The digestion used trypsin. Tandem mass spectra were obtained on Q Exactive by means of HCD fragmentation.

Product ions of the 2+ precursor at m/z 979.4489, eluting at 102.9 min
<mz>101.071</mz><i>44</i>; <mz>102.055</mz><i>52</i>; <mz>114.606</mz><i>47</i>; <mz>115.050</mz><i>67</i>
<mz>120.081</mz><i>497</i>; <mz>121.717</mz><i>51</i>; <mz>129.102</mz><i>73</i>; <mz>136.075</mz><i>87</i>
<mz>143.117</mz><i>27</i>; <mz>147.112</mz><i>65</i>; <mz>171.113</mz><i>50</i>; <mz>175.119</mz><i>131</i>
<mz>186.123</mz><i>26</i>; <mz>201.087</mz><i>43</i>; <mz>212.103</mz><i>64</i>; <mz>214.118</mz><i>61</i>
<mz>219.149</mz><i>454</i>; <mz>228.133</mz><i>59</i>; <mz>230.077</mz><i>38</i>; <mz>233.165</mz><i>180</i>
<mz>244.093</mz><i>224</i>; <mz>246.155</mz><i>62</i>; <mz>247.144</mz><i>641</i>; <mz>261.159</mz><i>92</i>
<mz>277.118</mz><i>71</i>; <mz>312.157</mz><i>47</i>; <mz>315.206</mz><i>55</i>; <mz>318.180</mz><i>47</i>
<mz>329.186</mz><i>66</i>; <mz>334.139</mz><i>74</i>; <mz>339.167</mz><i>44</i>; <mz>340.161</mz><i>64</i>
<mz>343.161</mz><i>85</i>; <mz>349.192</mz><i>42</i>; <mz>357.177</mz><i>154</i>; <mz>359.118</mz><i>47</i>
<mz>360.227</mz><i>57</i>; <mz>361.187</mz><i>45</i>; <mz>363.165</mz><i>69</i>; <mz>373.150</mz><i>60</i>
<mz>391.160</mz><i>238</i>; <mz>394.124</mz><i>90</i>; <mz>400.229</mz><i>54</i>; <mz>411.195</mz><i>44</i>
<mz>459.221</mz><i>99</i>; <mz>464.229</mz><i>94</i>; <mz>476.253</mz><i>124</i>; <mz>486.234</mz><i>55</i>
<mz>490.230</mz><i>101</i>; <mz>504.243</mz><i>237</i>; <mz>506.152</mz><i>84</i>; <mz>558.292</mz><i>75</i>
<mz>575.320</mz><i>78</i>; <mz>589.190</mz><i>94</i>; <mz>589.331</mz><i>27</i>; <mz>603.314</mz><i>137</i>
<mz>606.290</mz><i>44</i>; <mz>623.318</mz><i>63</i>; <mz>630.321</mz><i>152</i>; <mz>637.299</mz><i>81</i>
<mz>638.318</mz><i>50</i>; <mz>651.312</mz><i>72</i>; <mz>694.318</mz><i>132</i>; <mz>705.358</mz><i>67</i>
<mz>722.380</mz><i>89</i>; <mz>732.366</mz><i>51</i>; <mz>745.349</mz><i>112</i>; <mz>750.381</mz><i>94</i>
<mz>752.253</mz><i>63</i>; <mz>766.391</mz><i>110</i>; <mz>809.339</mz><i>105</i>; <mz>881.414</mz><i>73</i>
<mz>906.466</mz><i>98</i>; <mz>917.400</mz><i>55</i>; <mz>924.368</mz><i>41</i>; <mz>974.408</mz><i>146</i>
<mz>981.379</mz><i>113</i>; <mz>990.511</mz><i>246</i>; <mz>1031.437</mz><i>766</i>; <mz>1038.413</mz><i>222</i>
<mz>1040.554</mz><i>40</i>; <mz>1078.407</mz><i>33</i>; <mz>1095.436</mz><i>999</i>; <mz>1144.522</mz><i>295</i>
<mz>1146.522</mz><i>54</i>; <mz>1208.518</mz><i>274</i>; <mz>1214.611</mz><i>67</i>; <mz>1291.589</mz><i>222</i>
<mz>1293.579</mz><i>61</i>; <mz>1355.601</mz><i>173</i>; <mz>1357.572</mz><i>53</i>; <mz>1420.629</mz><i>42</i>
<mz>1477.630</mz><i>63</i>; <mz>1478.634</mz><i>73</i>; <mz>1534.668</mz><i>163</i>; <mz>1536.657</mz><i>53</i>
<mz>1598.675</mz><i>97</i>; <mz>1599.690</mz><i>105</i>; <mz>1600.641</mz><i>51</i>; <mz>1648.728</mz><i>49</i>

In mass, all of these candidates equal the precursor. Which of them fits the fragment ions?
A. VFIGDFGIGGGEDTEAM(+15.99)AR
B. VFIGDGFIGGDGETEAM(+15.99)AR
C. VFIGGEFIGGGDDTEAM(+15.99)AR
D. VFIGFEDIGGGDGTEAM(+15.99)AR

Option: C; peptide: VFIGGEFIGGGDDTEAM(+15.99)AR. How many b and y ions does each candidate match? 9 for A, 8 for B, 15 for C and 7 for D.

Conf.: 0.99
Interpreted peaks:
- 1095.44: y(11)
- 1031.44: y(11)-CH4SO
- 247.14: b(2)
- 120.08: immonium F
- 219.15: a(2)
- 1144.52: y(12)-CH4SO
- 1208.52: y(12)
- 391.16: int GGEF
- 244.09: int GGE
- 1038.41: y(10)
- 1291.59: y(13)-CH4SO
- 1355.60: y(13)
- 1534.67: y(16)-CH4SO
- 357.18: int IGGE
- 630.32: y(6)-CH4SO
- 603.31: b(6)
- 694.32: y(6)
- 175.12: y(1)
- 745.35: y(7)-CH4SO
- 809.34: y(7)
- 1599.69: y(16)+i
- 1598.68: y(16)
- 464.23: y(4)
- 750.38: b(7)
- 575.32: a(6)
- 334.14: int GEF
- 246.16: y(2)
- 228.13: int IGG
- 360.23: b(3)
- 917.40: y(9)-CH4SO
- 400.23: y(4)-CH4SO
- 102.06: immonium E
- 732.37: b(7)-H2O
- 318.18: int FIG
- 1420.63: y(14)-CH4SO
- 924.37: y(8)
- 230.08: int GGD
- 1078.41: y(11)-NH3